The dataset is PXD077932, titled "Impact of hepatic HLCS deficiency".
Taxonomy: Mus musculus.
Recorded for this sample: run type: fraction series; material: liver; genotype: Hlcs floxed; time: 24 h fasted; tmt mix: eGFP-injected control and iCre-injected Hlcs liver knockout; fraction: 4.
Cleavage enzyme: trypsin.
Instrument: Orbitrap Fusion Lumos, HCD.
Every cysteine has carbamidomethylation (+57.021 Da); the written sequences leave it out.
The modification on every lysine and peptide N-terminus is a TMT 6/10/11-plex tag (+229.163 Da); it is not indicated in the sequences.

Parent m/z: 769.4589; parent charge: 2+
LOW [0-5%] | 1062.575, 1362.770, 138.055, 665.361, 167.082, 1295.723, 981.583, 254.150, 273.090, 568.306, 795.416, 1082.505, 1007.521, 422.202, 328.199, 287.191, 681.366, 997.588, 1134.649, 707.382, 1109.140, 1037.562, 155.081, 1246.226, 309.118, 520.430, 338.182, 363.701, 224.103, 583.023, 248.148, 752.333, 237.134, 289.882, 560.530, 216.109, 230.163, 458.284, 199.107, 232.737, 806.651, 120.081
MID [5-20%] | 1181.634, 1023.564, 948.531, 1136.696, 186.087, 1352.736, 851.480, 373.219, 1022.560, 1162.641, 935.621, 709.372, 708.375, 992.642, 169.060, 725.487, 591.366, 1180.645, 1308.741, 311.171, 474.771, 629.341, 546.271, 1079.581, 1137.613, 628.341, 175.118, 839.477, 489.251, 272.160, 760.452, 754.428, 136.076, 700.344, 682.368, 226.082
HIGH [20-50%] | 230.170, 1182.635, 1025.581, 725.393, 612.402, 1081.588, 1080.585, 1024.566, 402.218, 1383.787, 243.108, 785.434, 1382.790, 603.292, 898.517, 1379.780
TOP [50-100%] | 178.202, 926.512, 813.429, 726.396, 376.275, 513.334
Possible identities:
1. GDSGGPLIVHK (0.99)
Error: +0.2 ppm | Share of listed intensity explained: 41% | Bonds covered: 10 of 10 | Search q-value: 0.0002 | Observed mass: 1536.903 Da
Ion assignments: tag ion 230.17 | b1 287.19 | y1 376.28 | b2 402.22 | b3 489.25 | y2 513.33 | b4 546.27 | b5 603.29 | y3 612.40 | b6 700.34 | y4 725.49 | parent-H2O^2 760.45 | a7 785.43 | b7-H2O 795.42 | b7 813.43 | a8 898.52 | b8 926.51 | y6 935.62 | y7 992.64 | a9 997.59 | b9 1025.58 | a10 1134.65 | y9 1136.70 | b10 1162.64